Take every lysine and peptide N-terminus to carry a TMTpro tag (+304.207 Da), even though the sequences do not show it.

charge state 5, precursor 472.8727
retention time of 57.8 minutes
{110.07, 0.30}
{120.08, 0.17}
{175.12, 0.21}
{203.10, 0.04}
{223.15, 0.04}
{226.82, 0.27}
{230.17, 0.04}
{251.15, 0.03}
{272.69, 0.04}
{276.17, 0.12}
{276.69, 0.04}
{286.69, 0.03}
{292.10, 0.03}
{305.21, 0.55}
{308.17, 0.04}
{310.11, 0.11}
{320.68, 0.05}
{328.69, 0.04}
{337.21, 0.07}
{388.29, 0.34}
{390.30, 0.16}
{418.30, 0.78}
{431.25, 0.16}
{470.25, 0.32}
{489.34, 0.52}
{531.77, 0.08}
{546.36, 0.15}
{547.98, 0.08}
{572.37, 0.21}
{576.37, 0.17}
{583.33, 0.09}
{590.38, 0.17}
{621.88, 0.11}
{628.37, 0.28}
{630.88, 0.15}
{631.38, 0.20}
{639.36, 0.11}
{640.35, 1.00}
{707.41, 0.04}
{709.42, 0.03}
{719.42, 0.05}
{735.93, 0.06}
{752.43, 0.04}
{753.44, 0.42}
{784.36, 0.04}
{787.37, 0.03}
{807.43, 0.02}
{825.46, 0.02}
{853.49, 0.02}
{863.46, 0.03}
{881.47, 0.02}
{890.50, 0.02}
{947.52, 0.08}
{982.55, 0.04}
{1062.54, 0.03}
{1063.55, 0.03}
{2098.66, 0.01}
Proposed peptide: LATEKFDGHIGIGHTR
P(correct): 99%
Other contenders: nothing close
Elemental formula: C93[13C]14H172N26[15N]4O29
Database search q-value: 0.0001
Source protein: Glutamine--fructose-6-phosphate aminotransferase [isomerizing] (glmS, Q6MHW0)
Species: Bdellovibrio bacteriovorus
Precursor neutral mass: 2359.327 Da
Ions assigned:
  175.12 y1
  276.17 y2
  470.25 y4
  583.33 y5
  640.35 y6
  320.68 y6^2
  753.44 y7
  890.50 y8
  947.52 y9
  1062.54 y10
  531.77 y10^2
  547.98 y12^3
  418.30 b1
  489.34 b2
  590.38 b3
  719.42 b4
  576.37 b5^2
  707.41 b7^2
  735.93 b8^2
  572.37 b3-H2O
  390.30 a1
  223.15 int. HI-CO
  251.15 int. HI
  308.17 int. GHI
  310.11 int. DGH
  709.42 int. EKF
  752.43 int. KFDG
  110.07 immonium H
  120.08 immonium F
  305.21 whole tag
  1063.55 y10 isotope

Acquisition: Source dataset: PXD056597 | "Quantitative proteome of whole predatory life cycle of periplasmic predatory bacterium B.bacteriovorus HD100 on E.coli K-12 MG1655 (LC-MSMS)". The material is from Bdellovibrio bacteriovorus HD100. Experimental condition: strain: HD100 and K-12 MG1655; material: cell pellet; genotype: wild type; medium: Ca/HEPES buffer. The proteins had been digested by trypsin. Instrument used: Orbitrap Fusion Lumos.